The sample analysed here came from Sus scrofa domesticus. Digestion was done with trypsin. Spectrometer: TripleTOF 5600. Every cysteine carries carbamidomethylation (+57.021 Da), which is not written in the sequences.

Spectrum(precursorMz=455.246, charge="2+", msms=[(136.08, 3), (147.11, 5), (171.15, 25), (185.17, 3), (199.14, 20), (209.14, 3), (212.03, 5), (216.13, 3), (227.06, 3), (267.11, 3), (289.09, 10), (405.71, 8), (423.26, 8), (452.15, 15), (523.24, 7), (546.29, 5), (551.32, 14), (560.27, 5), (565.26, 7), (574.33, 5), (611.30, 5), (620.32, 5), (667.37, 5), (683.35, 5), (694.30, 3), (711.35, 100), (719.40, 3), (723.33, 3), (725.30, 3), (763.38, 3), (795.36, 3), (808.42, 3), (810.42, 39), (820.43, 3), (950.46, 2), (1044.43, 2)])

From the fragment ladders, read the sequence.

The precursor at m/z 455.246, charge 2+, has a neutral mass of 908.477 Da.

y ladder, starting at 19.018 for water plus a proton, read from the C-terminus:
y1 147.11: +128.09 = K
y3 423.26: +276.15 = a gap that may be L/I + Y (this step gives no order)
y4 551.32: +128.06 = Q
y5 711.35: +160.03 = C(+57.02)
y6 810.42: +99.07 = V
The whole peptide (MH+) lies 99.06 above the last y ion, matching V

b fragments, read from the N-terminus, starting with one proton (1.007):
b2 199.14: +198.13 = a gap consistent with V + V
b? 763.38: +564.24 = a gap, left open
Gap between the last b ion and the whole peptide (MH+, less water): 128.09 = K

Partial sequence: VVCQ[gap 276.15]K.

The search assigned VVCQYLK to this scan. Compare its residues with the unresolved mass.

YL weighs 276.147, for the gap of 276.15.
Whole peptide: calculated 908.479 Da, measured 908.477.

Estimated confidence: 98%
Ions assigned: y(5) at 711.35 | y(6) at 810.42 | a(2) at 171.15 | b(2) at 199.14 | y(4) at 551.32 | CQ internal at 289.09 | y(6)²⁺ at 405.71 | y(3) at 423.26 | y(1) at 147.11 | immonium Y at 136.08 | b(6) at 763.38